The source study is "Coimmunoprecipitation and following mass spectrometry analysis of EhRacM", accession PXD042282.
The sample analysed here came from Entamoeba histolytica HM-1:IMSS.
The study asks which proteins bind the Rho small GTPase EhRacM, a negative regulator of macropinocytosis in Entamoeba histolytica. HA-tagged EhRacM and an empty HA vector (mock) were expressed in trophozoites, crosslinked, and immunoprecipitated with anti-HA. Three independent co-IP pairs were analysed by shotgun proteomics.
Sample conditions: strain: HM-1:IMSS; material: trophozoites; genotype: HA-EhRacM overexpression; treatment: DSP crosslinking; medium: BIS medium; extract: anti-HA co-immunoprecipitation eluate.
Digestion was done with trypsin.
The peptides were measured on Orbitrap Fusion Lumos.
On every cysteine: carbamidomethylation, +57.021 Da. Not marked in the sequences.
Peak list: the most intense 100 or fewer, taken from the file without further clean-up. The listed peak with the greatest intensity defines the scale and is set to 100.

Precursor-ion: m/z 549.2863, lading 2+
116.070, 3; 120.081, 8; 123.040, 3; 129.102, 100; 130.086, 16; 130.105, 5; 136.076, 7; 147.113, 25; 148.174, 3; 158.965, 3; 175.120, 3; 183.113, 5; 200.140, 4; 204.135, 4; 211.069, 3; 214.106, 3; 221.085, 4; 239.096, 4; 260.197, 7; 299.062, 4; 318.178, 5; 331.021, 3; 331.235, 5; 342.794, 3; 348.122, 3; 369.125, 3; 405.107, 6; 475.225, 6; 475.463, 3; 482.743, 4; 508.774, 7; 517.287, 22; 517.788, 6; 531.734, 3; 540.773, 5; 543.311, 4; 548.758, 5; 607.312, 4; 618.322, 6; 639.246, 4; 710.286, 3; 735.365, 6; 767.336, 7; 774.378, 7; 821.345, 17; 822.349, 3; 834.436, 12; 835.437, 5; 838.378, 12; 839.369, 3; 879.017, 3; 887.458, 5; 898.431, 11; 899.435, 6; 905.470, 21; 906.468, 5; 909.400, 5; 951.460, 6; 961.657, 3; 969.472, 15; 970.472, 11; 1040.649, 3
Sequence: KAYQM[Oxidation]EAIK
Posterior probability: 99%
Elemental formula: C48H80N12O15S
Theoretical neutral mass: 1096.5587 Da
Precursor error: -0.6 ppm
Explained intensity: 75%
Source protein: LIM zinc finger domain containing protein (EHI_161940, C4M6N7)
Protein positions: 10-18
Species: Entamoeba histolytica
Precursor neutral mass: 1096.558 Da
Stretches of unproven order: M5-E6
Ion assignments:
129.102 y1-H2O
130.086 y1-NH3
130.105 y1-H2O M+1
136.076 Imm-Y
147.113 y1
183.113 b2-NH3
200.140 b2
260.197 y2
331.235 y3
348.122 int(M[Oxidation]EA)
517.287 precursor-CH4SO++
517.788 precursor-CH4SO++ M+1
540.773 precursor-NH3++
543.311 y5-CH4SO
607.312 y5
735.365 y6
767.336 b6
774.378 b7-CH4SO
821.345 b7-NH3
822.349 b7-NH3 M+1
834.436 y7-CH4SO
835.437 y7-CH4SO M+1
838.378 b7
887.458 b8-CH4SO
898.431 y7
899.435 y7 M+1
905.470 y8-CH4SO
906.468 y8-CH4SO M+1
951.460 b8
969.472 y8
970.472 y8 M+1